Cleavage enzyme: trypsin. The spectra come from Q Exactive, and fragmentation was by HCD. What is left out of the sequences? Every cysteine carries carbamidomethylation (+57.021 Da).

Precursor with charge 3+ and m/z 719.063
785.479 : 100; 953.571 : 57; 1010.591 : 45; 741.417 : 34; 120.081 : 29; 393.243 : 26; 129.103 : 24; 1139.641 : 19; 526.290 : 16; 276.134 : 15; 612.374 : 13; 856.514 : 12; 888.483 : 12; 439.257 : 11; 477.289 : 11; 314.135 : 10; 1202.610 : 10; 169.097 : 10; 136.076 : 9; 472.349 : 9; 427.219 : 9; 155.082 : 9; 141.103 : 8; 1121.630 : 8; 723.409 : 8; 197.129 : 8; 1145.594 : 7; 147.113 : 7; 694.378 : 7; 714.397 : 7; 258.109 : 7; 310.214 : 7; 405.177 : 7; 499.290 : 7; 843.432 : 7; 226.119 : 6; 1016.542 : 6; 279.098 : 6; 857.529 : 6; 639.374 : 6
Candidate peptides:
1. SSKPVIEFQEGPAPTDLVIK, probability 99%
Bonds covered: 11 of 19
Precursor neutral mass: 2154.167 Da
Order taken from the database: S1-V5, P14-D16, L17-I19
Fragment matches:
147.11	y1
472.35	y4
785.48	y7
393.24	y7^2
856.51	y8
953.57	y9
477.29	y9^2
1010.59	y10
1139.64	y11
499.29	b5
612.37	b6
741.42	b7
888.48	b8
1016.54	b9
1145.59	b10
1202.61	b11
129.10	y1-H2O
1121.63	y11-H2O
723.41	b7-H2O
141.10	internal PA-CO
155.08	internal GP
169.10	internal PA
197.13	internal PV
226.12	internal GPA
258.11	internal QE
276.13	internal FQ
310.21	internal PVI
314.14	internal PTD
405.18	internal EFQ
427.22	internal PTDL
439.26	internal PVIE
526.29	internal PTDLV
639.37	internal PTDLVI
120.08	Imm-F